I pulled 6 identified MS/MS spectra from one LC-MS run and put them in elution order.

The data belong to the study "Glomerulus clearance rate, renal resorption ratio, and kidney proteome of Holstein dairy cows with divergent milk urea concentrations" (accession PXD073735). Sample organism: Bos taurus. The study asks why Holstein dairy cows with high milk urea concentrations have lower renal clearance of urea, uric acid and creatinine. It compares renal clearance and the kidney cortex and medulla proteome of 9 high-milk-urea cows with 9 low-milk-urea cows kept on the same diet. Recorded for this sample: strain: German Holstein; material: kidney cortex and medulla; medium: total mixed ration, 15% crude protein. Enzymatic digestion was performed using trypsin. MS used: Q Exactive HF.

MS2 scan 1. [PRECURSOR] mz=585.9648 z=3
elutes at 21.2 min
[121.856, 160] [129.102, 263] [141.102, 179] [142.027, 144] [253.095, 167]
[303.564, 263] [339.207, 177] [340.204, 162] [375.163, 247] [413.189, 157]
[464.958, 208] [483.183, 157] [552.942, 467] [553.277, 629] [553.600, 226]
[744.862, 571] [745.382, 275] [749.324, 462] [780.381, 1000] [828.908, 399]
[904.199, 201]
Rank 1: VPAGTRPLSQPC[Propionamide]TSDR
Estimated confidence: 0.90
Other possibilities: none
Modified residues: propionamide on C12; Monoisotopic mass: 1754.8734 Da; Explained intensity: 58%; Source protein: von Willebrand factor A domain-containing protein 8 (VWA8, F1MIM5); Residues: 373-388; Taxon: Bos taurus; Order not shown by the fragments: G4-Q10, P11-R16
Peak assignments: {"y6^2": 375.163, "y15^3": 552.942, "y15^3 13C": 553.277, "y13^2": 744.862, "y6": 749.324, "y14^2": 780.381, "y15^2": 828.908}

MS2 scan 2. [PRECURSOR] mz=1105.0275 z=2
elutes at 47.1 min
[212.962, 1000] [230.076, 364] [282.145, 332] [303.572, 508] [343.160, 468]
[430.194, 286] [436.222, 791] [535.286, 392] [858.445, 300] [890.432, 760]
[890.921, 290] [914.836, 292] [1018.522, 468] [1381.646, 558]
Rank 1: NDLSPTTVM[Oxidation]SEGAQNIVAAM[Oxidation]K
Estimated confidence: 0.90
Other possibilities: none
Modified residues: oxidation on M9 and oxidation on M20; Monoisotopic mass: 2208.0402 Da; Explained intensity: 60%; Source protein: Flavin reductase (NADPH) (BLVRB, P52556); Residues: 79-99; Taxon: Bos taurus; Order not shown by the fragments: N1-D2, P5-V8, M9-E11, G12-I16, A18-K21
Peak assignments: {"b2": 230.076, "b3": 343.160, "b4": 430.194, "y4": 436.222, "y5": 535.286, "y17^2": 890.432, "y10": 1018.522, "y13": 1381.646}

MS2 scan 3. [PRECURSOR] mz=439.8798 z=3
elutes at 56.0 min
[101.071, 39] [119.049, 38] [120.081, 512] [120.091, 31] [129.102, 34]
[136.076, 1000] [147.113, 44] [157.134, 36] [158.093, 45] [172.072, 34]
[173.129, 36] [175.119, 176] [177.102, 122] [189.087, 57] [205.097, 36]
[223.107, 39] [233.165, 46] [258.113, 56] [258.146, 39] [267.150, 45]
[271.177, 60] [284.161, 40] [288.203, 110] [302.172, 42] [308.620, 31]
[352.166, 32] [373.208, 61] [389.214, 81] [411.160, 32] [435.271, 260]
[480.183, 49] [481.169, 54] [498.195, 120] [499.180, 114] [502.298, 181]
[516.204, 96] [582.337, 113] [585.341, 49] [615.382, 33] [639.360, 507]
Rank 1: QEGNSYGFFLR
Estimated confidence: 0.99
Other possibilities: none
Modified residues: none; Monoisotopic mass: 1316.6149 Da; Explained intensity: 75%; Source protein: Na(+)/H(+) exchange regulatory cofactor NHE-RF3 (PDZK1, Q3T0X8); Residues: 15-25; Taxon: Bos taurus; Order not shown by the fragments: Q1-S5
Peak assignments: {"a1": 101.071, "F immonium": 120.081, "Y immonium": 136.076, "y1-NH3": 158.093, "int. GN": 172.072, "y1": 175.119, "int. GF-CO": 177.102, "int. GF": 205.097, "y2-NH3": 271.177, "y2": 288.203, "int. GFF": 352.166, "b4-H2O": 411.160, "y3": 435.271, "b5-H2O": 498.195, "b5-NH3": 499.180, "b5": 516.204, "y4": 582.337, "y5": 639.360}
Probably mixed in: TSIAIDTIINQK, 3+, precursor 439.59. Ions: y1 147.113, b2 189.087, b3 302.172, b4 373.208, y3 389.214, y4 502.298, y5 615.382

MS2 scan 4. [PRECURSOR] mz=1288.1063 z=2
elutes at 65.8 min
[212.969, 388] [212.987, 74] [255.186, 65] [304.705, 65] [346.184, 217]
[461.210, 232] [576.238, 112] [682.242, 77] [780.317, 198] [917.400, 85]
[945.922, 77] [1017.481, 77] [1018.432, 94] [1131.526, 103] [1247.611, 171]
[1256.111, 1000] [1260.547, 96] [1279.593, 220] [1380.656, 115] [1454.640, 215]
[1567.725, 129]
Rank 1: SLNYGGIGM[Oxidation]VIGHEITHGFDDNGR
Estimated confidence: 0.90
Other possibilities: none
Modified residues: oxidation on M9; Monoisotopic mass: 2574.1921 Da; Explained intensity: 69%; Source protein: Neprilysin (MME, E1BPL8); Residues: 572-595; Taxon: Bos taurus; Order not shown by the fragments: S1-V10, G12-H13, T16-H17, G18-F19, N22-R24
Peak assignments: {"y3": 346.184, "y4": 461.210, "y5": 576.238, "y7": 780.317, "y9": 1018.432, "y10": 1131.526, "p-CH4SO^2": 1256.111, "y11": 1260.547, "p-NH3^2": 1279.593, "y13": 1454.640, "y14": 1567.725}

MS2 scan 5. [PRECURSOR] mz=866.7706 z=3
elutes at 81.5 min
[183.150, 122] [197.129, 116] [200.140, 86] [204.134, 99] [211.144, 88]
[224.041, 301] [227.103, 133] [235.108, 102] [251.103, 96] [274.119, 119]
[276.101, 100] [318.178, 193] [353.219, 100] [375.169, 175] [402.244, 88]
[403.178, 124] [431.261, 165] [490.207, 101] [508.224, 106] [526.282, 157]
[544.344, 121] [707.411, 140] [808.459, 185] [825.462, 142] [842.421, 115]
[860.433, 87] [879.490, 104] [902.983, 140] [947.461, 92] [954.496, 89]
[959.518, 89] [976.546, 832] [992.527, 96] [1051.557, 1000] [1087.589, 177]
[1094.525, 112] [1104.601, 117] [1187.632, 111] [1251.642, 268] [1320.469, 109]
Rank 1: FSWSPVGVLM[Oxidation]NIM[Oxidation]QPATYLLNGK
Estimated confidence: 0.99
Other possibilities: none
Modified residues: oxidation on M10 and oxidation on M13; Monoisotopic mass: 2597.3022 Da; Explained intensity: 56%; Source protein: Alpha-aminoadipic semialdehyde synthase, mitochondrial (AASS, A8E657); Residues: 650-672; Taxon: Bos taurus; Order not shown by the fragments: F1-S2, W3-S4, P5-V8, L9-I12, G22-K23
Peak assignments: {"int. PV": 197.129, "y2": 204.134, "b2": 235.108, "int. SW": 274.119, "int. M[Oxidation]Q": 276.101, "y3": 318.178, "int. PVGV": 353.219, "int. LM[Oxidation]N": 375.169, "b3-H2O": 403.178, "y4": 431.261, "b4-H2O": 490.207, "b4": 508.224, "y5": 544.344, "y6": 707.411, "y7": 808.459, "b8-H2O": 842.421, "b8": 860.433, "y8": 879.490, "y9-NH3": 959.518, "y9": 976.546, "y10-NH3": 1087.589, "y10": 1104.601, "y11": 1251.642}

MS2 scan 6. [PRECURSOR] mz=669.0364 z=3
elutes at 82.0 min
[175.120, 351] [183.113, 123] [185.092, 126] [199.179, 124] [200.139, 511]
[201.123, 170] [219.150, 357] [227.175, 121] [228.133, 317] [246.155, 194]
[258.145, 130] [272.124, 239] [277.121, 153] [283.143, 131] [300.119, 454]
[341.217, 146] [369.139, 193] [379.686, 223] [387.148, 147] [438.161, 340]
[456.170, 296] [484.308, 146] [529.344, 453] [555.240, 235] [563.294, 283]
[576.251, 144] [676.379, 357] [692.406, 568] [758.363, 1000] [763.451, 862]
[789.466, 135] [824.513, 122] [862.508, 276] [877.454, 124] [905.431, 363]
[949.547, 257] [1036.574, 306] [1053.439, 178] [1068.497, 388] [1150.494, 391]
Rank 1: NILLSGLLIYFPQEEQK
Estimated confidence: 0.90
Other possibilities: none
Modified residues: none; Monoisotopic mass: 2004.0932 Da; Explained intensity: 31%; Source protein: D-ribitol-5-phosphate cytidylyltransferase (CRPPA, E1BCH6); Residues: 399-415; Taxon: Bos taurus; Order not shown by the fragments: N1-I2, L4-L8, P12-K17
Peak assignments: {"a2": 200.139, "b2": 228.133, "y2-NH3": 258.145, "b3": 341.217, "int. QEE-H2O": 369.139, "y6^2": 379.686, "int. QEE": 387.148, "y6": 758.363, "b8": 824.513, "y7": 905.431, "y8": 1068.497}